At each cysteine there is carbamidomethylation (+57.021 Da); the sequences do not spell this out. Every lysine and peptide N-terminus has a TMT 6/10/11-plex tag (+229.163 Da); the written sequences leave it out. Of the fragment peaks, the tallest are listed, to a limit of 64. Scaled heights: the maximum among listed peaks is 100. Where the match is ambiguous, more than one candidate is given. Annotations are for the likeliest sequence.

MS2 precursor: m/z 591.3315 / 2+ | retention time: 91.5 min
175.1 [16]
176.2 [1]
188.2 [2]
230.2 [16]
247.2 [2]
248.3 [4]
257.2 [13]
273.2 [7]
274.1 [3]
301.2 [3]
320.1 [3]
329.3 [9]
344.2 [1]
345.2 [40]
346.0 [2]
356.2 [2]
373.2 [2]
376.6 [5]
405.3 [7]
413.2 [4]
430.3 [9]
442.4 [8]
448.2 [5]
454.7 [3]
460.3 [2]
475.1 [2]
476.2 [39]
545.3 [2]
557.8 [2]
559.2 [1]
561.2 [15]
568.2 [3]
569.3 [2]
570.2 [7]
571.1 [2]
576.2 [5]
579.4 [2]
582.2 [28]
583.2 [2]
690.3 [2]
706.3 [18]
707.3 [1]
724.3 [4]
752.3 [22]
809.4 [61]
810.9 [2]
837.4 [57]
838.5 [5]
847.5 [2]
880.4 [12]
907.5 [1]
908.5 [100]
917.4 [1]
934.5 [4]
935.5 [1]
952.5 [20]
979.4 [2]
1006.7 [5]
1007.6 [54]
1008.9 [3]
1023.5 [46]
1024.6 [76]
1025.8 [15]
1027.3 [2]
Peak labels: {"y(1) +R": 175.1, "y(4) +GVV": 430.3, "y(6) +LY": 706.3, "y(7) +M": 837.4, "b(1) +D": 345.2, "b(2) +M": 476.2, "b(4) +LY": 752.3, "b(5) +G": 809.4, "b(6) +V": 908.5, "b(7) +V": 1007.6, "y(2)-NH3": 257.2, "y(4)-NH3": 413.2, "a(2)": 448.2, "a(3)": 561.2, "a(4)": 724.3, "a(6)": 880.4, "p-H2O 2+": 582.2, "y(6) M+1": 707.3, "y(7) M+1": 838.5}
Possible sequences: {"DMLYGVVR": "very high, 99%"}
Modifications: only the fixed ones
Elemental formula: C50[13C]4H89N12[15N]O14S
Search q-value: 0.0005
Protein's organism: Paratrimastix pyriformis
Precursor neutral mass: 1180.648 Da

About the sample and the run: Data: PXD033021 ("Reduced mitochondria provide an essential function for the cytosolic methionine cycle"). In terms of species, the sample is from Paratrimastix pyriformis. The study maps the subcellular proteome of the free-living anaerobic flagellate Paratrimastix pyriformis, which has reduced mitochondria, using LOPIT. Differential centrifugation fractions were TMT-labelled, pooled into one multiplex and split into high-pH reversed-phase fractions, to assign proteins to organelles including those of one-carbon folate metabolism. The peptides result from digestion with trypsin. The measurements used Orbitrap Fusion as the mass spectrometer and CID for fragmentation. Expect fragment mass errors of up to 0.5 m/z.